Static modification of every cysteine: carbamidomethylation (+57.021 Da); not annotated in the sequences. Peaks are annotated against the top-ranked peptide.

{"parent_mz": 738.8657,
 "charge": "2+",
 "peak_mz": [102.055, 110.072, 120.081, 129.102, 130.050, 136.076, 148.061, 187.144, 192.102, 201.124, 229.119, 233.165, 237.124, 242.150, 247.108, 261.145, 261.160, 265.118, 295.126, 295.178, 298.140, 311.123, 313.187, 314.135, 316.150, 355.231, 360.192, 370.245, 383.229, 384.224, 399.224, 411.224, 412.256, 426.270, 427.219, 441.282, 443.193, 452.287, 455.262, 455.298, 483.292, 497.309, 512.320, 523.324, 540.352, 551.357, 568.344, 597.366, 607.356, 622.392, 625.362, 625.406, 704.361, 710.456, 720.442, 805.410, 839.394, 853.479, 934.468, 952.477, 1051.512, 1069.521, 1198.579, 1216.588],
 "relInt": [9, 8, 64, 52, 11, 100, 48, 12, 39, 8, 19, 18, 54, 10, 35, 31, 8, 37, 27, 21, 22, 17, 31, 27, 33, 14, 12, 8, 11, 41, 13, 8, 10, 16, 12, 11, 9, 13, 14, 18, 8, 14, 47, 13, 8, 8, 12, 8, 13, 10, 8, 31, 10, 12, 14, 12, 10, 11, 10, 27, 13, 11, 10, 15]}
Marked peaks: 148.061 -> y(1) +E, 261.145 -> y(2) +I, 265.118 -> b(2) +YT, 1069.521 -> b(9), 1216.588 -> b(10) +F, 130.050 -> y(1)-H2O, 247.108 -> b(2)-H2O, 360.192 -> b(3)-H2O, 1051.512 -> b(9)-H2O, 1198.579 -> b(10)-H2O, 237.124 -> a(2), 102.055 -> imm. E, 120.081 -> imm. F, 136.076 -> imm. Y
Assignment: YTLGEEKFTFIE
How sure: 0.90
Modifications: none | Molecular formula: C70H101N13O22 | Calculated monoisotopic mass: 1475.7184 Da | Backbone bonds with an ion: 4 of 11 | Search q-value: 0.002 | Precursor neutral mass: 1475.717 Da

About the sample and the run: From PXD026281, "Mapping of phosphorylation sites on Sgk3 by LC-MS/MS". The sample was taken from Homo sapiens. Conditions of this sample: strain: HEK 293T cells (expression host); material: purified recombinant Sgk3 protein; extract: GluC digest. For digestion, Glu-C was used. The data come from Q Exactive. Peaks come from MaxQuant's processed lists, in which most multiply charged fragments are given as 1+.